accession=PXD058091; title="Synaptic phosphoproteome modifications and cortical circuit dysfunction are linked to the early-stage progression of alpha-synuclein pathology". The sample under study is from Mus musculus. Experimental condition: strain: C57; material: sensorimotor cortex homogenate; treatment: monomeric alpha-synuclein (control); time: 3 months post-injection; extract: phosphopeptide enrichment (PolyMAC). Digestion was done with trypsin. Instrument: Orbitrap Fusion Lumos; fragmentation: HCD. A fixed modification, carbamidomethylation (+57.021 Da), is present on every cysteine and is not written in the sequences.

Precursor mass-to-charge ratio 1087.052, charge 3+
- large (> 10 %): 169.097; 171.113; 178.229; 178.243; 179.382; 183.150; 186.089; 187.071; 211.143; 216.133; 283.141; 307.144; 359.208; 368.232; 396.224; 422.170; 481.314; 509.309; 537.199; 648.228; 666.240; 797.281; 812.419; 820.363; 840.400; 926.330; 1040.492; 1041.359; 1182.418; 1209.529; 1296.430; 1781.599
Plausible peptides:
- LPANISEDAEEGEVS(ph)DEDS(ph)ADEMEDDCK	good, 90%
Formula: C121H189N31O66P2S2
Calculated monoisotopic mass: 3258.1303 Da
Source protein: 1-phosphatidylinositol 4,5-bisphosphate phosphodiesterase eta-2 (Plch2, A2AP18)
Species: Mus musculus
Stretches of unproven order: L1-P2, A3-N4, S6-D8, A9-E10, E11-A20, C27-K28
What each peak is: 307.144 [y2], 422.170 [y3], 537.199 [y4], 666.240 [y5], 797.281 [y6], 926.330 [y7], 1041.359 [y8], 211.143 [b2], 396.224 [b4], 509.309 [b5], 840.400 [b8], 1040.492 [b10], 648.228 [y5-H2O], 1296.430 [y11-H3PO4], 1209.529 [b12-NH3], 183.150 [a2], 368.232 [a4], 481.314 [a5], 812.419 [a8], 169.097 [PA internal], 186.089 [AN internal], 187.071 [DA internal], 283.141 [PAN internal]